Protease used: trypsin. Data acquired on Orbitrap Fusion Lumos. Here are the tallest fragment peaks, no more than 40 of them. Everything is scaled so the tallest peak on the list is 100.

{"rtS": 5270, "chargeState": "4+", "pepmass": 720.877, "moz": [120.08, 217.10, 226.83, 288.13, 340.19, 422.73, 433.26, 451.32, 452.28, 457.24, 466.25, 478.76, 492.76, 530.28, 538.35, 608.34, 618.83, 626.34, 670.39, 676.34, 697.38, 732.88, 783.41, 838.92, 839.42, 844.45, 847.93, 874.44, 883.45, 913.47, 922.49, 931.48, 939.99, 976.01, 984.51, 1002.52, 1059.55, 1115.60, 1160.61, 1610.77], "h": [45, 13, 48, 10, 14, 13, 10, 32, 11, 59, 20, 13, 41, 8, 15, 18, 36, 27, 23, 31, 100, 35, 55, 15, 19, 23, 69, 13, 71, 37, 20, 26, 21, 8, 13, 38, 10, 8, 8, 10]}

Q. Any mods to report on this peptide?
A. Yes, the peptide has a TMTpro tag on the N-terminus and a TMTpro tag on K20.

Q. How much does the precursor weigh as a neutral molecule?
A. Mass (neutral) 2879.479 Da, computed as (m/z − 1.00728) × 4.

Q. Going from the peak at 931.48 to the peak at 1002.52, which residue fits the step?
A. They sit 71.04 apart, and that matches alanine (A) (residue mass 71.04).

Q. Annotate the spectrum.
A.
  451.32 y1
  433.26 y4++
  618.83 y7++
  676.34 y8++
  732.88 y9++
  783.41 y10++
  847.93 y11++
  883.45 y12++
  939.99 y13++
  452.28 b1
  626.34 b3
  697.38 b4
  844.45 b5
  931.48 b6
  1002.52 b7
  1115.60 b8
  838.92 y11-H2O++
  839.42 y11-NH3++
  874.44 y12-H2O++
  608.34 b3-H2O
  913.47 b6-H2O
  984.51 b7-H2O
  120.08 F immonium

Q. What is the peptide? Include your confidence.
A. (+304.21)-FSSAFSALAETLDNQEEREK(+304.21), 0.99

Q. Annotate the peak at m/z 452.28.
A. The ion at m/z 452.28 is b1, corresponding to the first residue (F), charge 1+.